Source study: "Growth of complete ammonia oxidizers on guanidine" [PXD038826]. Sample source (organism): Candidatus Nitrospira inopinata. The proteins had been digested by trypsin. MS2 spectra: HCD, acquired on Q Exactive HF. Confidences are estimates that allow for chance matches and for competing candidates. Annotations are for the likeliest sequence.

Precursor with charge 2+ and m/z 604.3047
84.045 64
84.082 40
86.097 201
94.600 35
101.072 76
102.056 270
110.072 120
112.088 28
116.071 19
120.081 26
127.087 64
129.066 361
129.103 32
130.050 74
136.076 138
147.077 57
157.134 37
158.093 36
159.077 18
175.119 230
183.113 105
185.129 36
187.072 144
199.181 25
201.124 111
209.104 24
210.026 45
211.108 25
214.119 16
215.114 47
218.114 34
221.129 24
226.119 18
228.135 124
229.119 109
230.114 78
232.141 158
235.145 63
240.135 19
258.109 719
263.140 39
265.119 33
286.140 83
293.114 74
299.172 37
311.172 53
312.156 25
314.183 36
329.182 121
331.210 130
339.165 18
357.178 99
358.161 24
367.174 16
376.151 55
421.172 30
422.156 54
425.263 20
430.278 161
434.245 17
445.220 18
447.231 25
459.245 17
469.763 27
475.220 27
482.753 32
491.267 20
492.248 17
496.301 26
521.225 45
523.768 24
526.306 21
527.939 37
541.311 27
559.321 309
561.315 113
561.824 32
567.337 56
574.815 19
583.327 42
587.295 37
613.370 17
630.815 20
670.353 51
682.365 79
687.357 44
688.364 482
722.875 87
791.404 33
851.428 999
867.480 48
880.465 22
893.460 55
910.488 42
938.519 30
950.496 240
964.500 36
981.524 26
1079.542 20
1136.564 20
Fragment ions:
y1 +R 175.119
y2 +G 232.141
y3 +V 331.210
y4 +V 430.278
y5 +E 559.321
y6 +E 688.364
y7 +Y 851.428
y8 +V 950.496
y9 +E 1079.542
y10 +G 1136.564
b2 +AG 129.066
b3 +E 258.109
b4 +V 357.178
y1-NH3 158.093
y2-NH3 215.114
y3-NH3 314.183
y5-H2O 541.311
y6-H2O 670.353
b4-H2O 339.165
a2 101.072
a3 230.114
a4 329.182
internal GE-CO 159.077
internal GE 187.072
internal EV-CO 201.124
internal EV-H2O 211.108
internal EV 229.119
internal VY-CO 235.145
internal VY 263.140
internal YE-CO 265.119
internal GEV 286.140
internal YE 293.114
internal EEV 358.161
internal YEE 422.156
internal EVYE 521.225
Imm-E-H2O 84.045
Imm-E 102.056
Imm-R-NH3 112.088
Imm-Y 136.076
Proposed peptide: AGEVYEEVVGR
Match confidence: very high
Could also be: n/a
Calculated mass: 1206.5881 Da; Explained intensity: 69%; Source protein: YtxH domain-containing protein (NITINOP_2372, A0A0S4KVI8); Protein positions: 62-72; Taxon: Candidatus Nitrospira; Order not shown by the fragments: none